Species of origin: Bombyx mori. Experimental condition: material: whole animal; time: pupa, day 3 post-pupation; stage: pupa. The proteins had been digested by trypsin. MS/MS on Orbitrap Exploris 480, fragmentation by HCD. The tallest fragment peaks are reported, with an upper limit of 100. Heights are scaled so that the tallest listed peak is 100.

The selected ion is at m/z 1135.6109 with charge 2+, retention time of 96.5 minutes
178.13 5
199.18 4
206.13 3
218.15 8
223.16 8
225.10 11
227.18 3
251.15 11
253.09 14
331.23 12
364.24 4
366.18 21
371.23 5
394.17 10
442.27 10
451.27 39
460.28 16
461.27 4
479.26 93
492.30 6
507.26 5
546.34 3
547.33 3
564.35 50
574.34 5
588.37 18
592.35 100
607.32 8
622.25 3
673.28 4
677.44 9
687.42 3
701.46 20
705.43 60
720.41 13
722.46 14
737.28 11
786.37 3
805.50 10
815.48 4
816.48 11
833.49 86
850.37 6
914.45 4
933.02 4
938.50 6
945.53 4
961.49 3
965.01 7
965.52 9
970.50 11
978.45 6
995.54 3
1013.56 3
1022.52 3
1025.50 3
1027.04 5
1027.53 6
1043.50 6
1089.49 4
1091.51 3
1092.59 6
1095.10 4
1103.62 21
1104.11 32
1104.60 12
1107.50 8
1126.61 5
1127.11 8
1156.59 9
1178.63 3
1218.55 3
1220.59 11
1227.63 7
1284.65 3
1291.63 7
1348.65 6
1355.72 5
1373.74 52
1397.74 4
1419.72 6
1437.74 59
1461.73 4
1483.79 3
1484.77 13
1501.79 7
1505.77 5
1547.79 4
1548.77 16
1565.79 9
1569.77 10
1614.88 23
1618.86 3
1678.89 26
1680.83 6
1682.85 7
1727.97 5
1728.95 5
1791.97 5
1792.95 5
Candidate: LLDHILQPTM[Oxidation]FEDIKEIAK
Confidence in the match: confident, 99%
Modified residues: oxidation on M10 | Monoisotopic mass: 2269.2028 Da | Neutral mass: 2269.207 Da
Peak labels: 218.15 y_2, 331.23 y_3, 460.28 y_4, 588.37 y_5, 701.46 y_6, 816.48 y_7, 945.53 y_8, 1092.59 y_9, 1437.74 y_12, 1565.79 y_13, 1678.89 y_14, 1791.97 y_15, 965.01 y_16²⁺, 1022.52 y_17²⁺, 227.18 b_2, 479.26 b_4, 592.35 b_5, 705.43 b_6, 833.49 b_7, 1178.63 b_10, 1569.77 b_13, 1682.85 b_14, 970.50 b_16²⁺, 1027.04 b_17²⁺, 442.27 y_4-H2O, 1373.74 y_12-CH4SO, 1419.72 y_12-H2O, 1501.79 y_13-CH4SO, 1547.79 y_13-H2O, 1548.77 y_13-NH3, 1614.88 y_14-CH4SO, 1727.97 y_15-CH4SO, 933.02 y_16-CH4SO²⁺, 574.34 b_5-H2O, 687.42 b_6-H2O, 815.48 b_7-H2O, 1505.77 b_13-CH4SO, 1618.86 b_14-CH4SO, 1792.95 b_15-H2O, 961.49 b_16-H2O²⁺, 199.18 a_2, 451.27 a_4, 564.35 a_5, 677.44 a_6, 805.50 a_7, 1126.61 precursor-H2O²⁺, 1127.11 precursor-NH3²⁺, 223.16 int HI-CO, 225.10 int DH-CO, 251.15 int HI, 253.09 int DH, 364.24 int HIL, 366.18 int LDH, 371.23 int IKE, 492.30 int HILQ, 622.25 int PTM[Oxidation]FE, 737.28 int PTM[Oxidation]FED, 965.52 y_16²⁺+i